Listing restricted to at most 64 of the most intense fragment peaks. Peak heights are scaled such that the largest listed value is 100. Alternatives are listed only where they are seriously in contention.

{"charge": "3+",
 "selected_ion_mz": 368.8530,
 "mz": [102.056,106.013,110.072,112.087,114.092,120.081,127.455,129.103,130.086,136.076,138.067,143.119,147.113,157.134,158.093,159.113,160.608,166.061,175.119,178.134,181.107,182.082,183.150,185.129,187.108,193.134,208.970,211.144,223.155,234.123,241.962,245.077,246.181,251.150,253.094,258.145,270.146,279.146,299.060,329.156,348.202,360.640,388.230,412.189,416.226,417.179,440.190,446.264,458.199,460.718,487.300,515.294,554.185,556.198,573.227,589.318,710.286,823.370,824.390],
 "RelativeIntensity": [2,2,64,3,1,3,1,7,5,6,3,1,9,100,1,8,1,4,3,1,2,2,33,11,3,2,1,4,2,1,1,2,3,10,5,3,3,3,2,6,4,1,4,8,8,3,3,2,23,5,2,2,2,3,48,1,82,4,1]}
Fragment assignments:
| m/z | ion |
|---|---|
| 175.119 | y1 +R |
| 329.156 | y3 +N[Ammonia-loss]G |
| 458.199 | y4 +E |
| 573.227 | y5 +D |
| 710.286 | y6 +H |
| 823.370 | y7 +L |
| 412.189 | y7++ |
| 460.718 | y8++ +P |
| 185.129 | b2 +AI |
| 158.093 | y1-NH3 |
| 440.190 | y4-H2O |
| 556.198 | y5-NH3 |
| 157.134 | a2 |
| 183.150 | int IP-CO |
| 211.144 | int IP |
| 223.155 | int LH-CO |
| 245.077 | int DE |
| 251.150 | int LH |
| 253.094 | int HD |
| 348.202 | int PLH |
| 102.056 | imm(E) |
| 110.072 | imm(H) |
| 112.087 | imm(R-NH3) |
Ranked matches: {"AIPLHDEN[Ammonia-loss]GR": "moderate"}
Precursor neutral mass: 1103.537 Da

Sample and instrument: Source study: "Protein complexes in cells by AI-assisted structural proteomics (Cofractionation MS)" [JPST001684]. The origin of the sample is Bacillus subtilis subsp. subtilis str. 168. B. subtilis 168 cells crosslinked in cell with DSSO or untreated, lysed, native size-exclusion co-fractionation, trypsin digestion, C18 cleanup; label-free LC-MS/MS on Q Exactive HF with Ultimate 3000, 90 min gradient; MaxQuant peak lists. The peptides come from proteins digested with trypsin.